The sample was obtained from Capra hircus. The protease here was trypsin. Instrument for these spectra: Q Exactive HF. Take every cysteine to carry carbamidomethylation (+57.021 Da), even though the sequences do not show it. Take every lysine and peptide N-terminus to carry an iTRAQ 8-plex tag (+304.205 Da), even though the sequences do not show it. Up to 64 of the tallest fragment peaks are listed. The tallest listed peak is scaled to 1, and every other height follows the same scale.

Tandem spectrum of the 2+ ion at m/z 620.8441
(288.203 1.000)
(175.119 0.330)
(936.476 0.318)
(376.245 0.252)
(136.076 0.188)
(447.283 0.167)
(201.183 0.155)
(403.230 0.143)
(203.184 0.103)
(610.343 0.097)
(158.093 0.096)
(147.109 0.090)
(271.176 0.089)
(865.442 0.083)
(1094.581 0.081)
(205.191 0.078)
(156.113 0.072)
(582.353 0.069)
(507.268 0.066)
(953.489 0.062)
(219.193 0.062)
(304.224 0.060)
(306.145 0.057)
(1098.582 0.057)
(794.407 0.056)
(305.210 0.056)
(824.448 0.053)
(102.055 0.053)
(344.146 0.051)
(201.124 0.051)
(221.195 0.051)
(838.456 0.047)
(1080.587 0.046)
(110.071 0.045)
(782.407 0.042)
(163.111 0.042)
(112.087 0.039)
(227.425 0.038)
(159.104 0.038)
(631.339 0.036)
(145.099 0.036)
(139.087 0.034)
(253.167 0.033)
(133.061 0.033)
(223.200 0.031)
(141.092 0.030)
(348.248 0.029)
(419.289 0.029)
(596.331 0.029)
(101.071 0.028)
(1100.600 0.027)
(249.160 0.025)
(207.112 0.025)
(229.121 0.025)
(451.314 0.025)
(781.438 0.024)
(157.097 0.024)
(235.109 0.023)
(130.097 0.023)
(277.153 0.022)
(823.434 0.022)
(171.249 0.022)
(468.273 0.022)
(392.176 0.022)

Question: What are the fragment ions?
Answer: 175.119 [y1+ +R] | 288.203 [y2+ +L] | 403.230 [y3+ +D] | 631.339 [y5+ +LD] | 794.407 [y6+ +Y] | 865.442 [y7+ +A] | 376.245 [b1+ +A] | 447.283 [b2+ +A] | 610.343 [b3+ +Y] | 838.456 [b5+ +LD] | 953.489 [b6+ +D] | 158.093 [y1-NH3+] | 271.176 [y2-NH3+] | 419.289 [a2+] | 582.353 [a3+] | 207.112 [internal AY-CO] | 235.109 [internal AY] | 249.160 [internal YL-CO] | 277.153 [internal YL] | 344.146 [internal LDD] | 112.087 [imm. R-NH3] | 136.076 [imm. Y] | 305.210 [cleaved tag]

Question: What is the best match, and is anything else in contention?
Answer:
1. AAYLDDLR, 0.98

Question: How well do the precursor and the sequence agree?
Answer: Calculation gives m/z 620.8456, hence an error of -2.4 ppm.

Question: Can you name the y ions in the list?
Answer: y1, y2, y3, y5, y6 and y7.

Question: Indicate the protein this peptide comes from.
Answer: Geranylgeranyl transferase type-2 subunit alpha (RABGGTA, A0A452FZV2), residues 418 to 425 (shared; other genes: 1).